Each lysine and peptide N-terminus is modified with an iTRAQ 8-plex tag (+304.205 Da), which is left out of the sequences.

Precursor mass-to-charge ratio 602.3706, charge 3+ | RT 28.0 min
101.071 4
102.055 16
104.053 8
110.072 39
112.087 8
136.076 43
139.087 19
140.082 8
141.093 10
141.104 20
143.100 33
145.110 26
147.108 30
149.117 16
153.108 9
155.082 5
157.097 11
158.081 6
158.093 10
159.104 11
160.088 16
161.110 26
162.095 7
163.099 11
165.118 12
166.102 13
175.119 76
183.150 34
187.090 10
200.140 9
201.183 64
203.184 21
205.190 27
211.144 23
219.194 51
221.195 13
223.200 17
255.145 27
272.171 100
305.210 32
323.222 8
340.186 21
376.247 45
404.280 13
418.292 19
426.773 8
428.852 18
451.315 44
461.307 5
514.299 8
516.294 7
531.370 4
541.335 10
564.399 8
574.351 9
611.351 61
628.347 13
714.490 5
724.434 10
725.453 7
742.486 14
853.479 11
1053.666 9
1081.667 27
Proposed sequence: RPLAPLEIPLEPR (confident)
Monoisotopic mass: 1804.0878 Da
Cleavages seen: 7 of 12
Observed mass: 1804.090 Da
Residues the ladder does not order: R1-A4, P5-L6, L10-E11
Annotation:
  102.055 Imm-E
  112.087 Imm-R-NH3
  158.093 y1-NH3
  175.119 y1
  255.145 y2-NH3
  272.171 y2
  305.210 intact tag
  340.186 internal PLE
  514.299 y4
  541.335 b7²⁺
  611.351 y5
  714.490 a4
  724.434 y6
  742.486 b4
  853.479 y7
  1053.666 a7
  1081.667 b7

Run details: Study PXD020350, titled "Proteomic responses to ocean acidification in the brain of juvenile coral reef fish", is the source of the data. Source species: Acanthochromis polyacanthus. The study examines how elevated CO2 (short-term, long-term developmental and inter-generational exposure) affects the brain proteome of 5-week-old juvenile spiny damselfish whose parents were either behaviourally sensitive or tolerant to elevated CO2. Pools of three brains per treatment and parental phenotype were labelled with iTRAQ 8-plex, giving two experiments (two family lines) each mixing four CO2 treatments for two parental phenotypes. Experimental condition: material: whole brain; time: juvenile, 5 weeks old; extract: protein, tryptic peptides, SCX fractionated; mixed channels: control and elevated CO2 (short-term, long-term, inter-generational) for sensitive and tolerant parental phenotypes. Enzyme used for proteolysis: trypsin. What were the spectra measured on? Q Exactive HF.